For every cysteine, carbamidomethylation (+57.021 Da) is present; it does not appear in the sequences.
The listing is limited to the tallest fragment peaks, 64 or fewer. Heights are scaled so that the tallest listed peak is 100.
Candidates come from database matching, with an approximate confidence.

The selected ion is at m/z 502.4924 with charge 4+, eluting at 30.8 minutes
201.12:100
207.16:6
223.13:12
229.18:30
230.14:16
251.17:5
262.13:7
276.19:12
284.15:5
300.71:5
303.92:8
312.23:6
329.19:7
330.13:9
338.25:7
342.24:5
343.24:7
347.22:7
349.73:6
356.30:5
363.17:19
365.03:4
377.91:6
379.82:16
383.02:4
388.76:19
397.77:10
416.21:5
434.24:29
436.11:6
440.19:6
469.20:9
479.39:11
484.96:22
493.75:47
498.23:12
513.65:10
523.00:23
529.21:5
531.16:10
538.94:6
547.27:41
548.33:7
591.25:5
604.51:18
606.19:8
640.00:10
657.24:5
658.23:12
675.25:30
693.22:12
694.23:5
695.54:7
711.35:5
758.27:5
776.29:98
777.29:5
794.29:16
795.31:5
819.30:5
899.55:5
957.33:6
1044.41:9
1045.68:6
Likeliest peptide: AFKPSPTAYSYTSHMYR
Estimated confidence: very strong
Not ruled out: none in contention
Calculated mass: 2005.9356 Da | Error: +2.4 ppm | Matched intensity: 49% | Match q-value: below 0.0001 | From protein: Aminopyrimidine aminohydrolase (tenA, P25052) | Species: Bacillus subtilis | Neutral mass: 2005.940 Da
Assignments: {"338.25": "y2", "469.20": "y3", "606.19": "y4", "693.22": "y5", "794.29": "y6", "957.33": "y7", "479.39": "y7++", "1044.41": "y8", "523.00": "y8++", "604.51": "y9++", "640.00": "y10++", "531.16": "b5", "658.23": "b12++", "675.25": "y5-H2O", "776.29": "y6-H2O", "201.12": "b2-H2O", "329.19": "b3-H2O", "330.13": "b3-NH3", "711.35": "b7-H2O", "513.65": "b14+++ or y8-H2O++", "498.23": "prec-H2O++++", "694.23": "y5 iso1", "795.31": "y6 iso1"}

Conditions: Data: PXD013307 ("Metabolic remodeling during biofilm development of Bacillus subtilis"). In terms of species, the sample is from Bacillus subtilis subsp. subtilis NCIB 3610 = ATCC 6051 = DSM 10. Recorded for this sample: strain: NCIB 3610; material: pellicle biofilm cells; time: 32 h. The digestion used trypsin. The spectra were recorded with HCD fragmentation. Fragment masses are of low resolution, good to about 0.5 m/z.